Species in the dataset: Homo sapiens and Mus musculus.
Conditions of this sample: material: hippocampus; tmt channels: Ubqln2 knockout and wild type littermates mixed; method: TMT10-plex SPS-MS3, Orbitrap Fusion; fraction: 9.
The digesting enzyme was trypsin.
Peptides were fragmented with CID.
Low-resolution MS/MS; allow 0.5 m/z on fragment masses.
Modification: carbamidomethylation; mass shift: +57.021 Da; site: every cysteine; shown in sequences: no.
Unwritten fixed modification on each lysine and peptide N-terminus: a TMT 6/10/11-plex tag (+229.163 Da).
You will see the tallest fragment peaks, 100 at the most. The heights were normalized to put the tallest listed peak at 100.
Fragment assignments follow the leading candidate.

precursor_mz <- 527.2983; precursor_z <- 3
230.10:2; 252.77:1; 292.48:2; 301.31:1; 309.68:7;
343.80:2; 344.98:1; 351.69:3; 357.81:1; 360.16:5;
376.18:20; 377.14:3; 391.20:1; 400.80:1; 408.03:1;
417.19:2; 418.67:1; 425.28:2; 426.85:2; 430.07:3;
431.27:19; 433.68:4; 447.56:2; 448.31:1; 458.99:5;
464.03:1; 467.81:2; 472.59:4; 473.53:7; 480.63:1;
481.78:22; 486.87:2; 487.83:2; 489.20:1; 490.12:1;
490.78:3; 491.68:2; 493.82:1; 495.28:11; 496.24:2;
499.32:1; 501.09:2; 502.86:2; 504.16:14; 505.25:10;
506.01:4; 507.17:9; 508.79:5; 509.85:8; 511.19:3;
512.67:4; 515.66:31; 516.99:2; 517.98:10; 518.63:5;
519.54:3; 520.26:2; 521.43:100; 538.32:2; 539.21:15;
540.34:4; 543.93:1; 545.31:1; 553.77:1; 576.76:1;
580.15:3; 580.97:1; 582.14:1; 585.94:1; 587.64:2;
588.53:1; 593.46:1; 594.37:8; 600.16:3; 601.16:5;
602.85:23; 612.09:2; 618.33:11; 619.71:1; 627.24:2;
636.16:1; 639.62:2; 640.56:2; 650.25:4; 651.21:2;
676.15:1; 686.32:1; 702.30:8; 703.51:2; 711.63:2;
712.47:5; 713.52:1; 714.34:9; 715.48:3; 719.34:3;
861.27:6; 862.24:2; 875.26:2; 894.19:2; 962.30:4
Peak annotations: y3++ = 309.68, y4++ = 360.16, y1 = 376.18, y1 isotope = 377.14, b6++ = 431.27, y5++ = 433.68, b7++ or y6-H2O++ = 481.78, y6++ = 490.78, y2 = 504.16, b3-H2O = 511.19, p-H2O+++ = 521.43, b8++ = 539.21, y3 = 618.33, y4-NH3 = 702.30, b5 = 714.34, b5 isotope = 715.48, y4 = 719.34
Proposed peptides:
1. EAVANFTNQK - 0.98
PTMs: only the fixed ones
Molecular formula: C64[13C]8H116N16[15N]2O21
Monoisotopic mass: 1578.8772 Da
Mass error: -2.6 ppm
Explained intensity: 47%
Organism: Mus musculus
Neutral mass: 1578.873 Da